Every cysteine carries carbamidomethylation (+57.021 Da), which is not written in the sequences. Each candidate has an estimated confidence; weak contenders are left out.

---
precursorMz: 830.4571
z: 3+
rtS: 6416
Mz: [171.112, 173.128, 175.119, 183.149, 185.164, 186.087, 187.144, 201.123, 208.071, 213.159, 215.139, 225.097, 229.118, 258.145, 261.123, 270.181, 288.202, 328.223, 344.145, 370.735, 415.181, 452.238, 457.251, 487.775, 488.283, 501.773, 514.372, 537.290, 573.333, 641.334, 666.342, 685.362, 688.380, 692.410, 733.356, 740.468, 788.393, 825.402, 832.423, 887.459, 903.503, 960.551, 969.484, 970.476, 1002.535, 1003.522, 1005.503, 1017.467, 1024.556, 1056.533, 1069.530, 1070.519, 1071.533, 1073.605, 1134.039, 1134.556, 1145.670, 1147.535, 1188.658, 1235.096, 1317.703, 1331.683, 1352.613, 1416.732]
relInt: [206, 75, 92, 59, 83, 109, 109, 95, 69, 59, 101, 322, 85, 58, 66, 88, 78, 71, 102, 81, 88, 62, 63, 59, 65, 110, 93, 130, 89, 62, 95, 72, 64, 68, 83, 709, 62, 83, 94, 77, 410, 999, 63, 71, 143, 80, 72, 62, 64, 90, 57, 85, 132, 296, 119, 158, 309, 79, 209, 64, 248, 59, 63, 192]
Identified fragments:
- y_1, 175.119
- y_2, 288.202
- y_4, 514.372
- y_6, 740.468
- y_6++, 370.735
- y_8, 960.551
- y_10, 1188.658
- y_11, 1317.703
- b_2, 171.112
- b_3, 270.181
- b_9++, 452.238
- b_10, 1002.535
- b_10++, 501.773
- b_11++, 537.290
- internal VE-CO, 201.123
- internal VE, 229.118
- internal YP, 261.123
- internal VED, 344.145
- internal AVED, 415.181
Possible identities:
1) AVVYKGNGNVAVEDIGYPELILR | 0.90
Modifications: none | Monoisotopic mass: 2488.3326 Da | Precursor error: +6.8 ppm | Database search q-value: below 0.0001 | Source protein: Dehydrogenase (BATR1942_18190, A0ABM5M369) | Residues the ladder does not order: A1-V2, Y4-N9, D14-I15, G16-Y17, P18-E19

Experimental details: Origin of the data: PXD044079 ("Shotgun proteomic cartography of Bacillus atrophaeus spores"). Organism of origin: Bacillus atrophaeus ATCC 9372. The proteins had been digested by trypsin. Data were collected on Q Exactive HF.